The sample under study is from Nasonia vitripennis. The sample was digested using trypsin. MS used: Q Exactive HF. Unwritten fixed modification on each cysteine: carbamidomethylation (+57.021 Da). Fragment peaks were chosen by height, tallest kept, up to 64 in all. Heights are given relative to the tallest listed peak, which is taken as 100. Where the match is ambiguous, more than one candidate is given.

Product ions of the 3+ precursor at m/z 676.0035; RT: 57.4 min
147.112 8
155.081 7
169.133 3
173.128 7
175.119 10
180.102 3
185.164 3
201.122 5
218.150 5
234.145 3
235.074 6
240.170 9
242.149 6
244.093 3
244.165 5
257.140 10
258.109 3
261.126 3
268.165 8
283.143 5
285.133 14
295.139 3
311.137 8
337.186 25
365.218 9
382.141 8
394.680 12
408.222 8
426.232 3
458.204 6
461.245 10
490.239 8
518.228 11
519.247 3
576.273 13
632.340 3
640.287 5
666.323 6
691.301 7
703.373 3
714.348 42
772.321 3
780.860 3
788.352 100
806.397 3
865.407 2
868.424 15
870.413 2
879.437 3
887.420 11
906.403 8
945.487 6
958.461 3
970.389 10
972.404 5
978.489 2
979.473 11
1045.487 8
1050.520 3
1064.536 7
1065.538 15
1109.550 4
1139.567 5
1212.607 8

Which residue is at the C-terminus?
R, arginine.

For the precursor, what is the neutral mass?
2024.989 Da, where the mass equals 3 times (m/z − 1.00728).

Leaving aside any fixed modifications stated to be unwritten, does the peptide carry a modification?
Yes, as follows: oxidation on M2.

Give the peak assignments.
155.081 -> internal PG | 173.128 -> internal IS-CO | 175.119 -> y1 | 201.122 -> internal IS | 258.109 -> internal QE | 261.126 -> b2 | 268.165 -> internal PGI | 394.680 -> y7++ | 426.232 -> internal PGISA | 461.245 -> y4 | 518.228 -> b4 | 576.273 -> y5 | 691.301 -> y6 | 714.348 -> b6 | 788.352 -> y7 | 868.424 -> b8 | 887.420 -> y8 | 958.461 -> y9 | 1045.487 -> y10 | 1050.520 -> b10-H2O | 1139.567 -> b11

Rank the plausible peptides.
#1 LM[+15.9949]QEPVPGISAVPDDTNAR, 0.99

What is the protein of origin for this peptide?
UBC core domain-containing protein (100115951, A0A7M7TBU3), residues 15 to 33.

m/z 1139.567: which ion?
The ion at m/z 1139.567 is b11, corresponding to the first 11 residues (LMQEPVPGISA), charge 1+.

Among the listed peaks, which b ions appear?
b2, b4, b6, b8 and b11.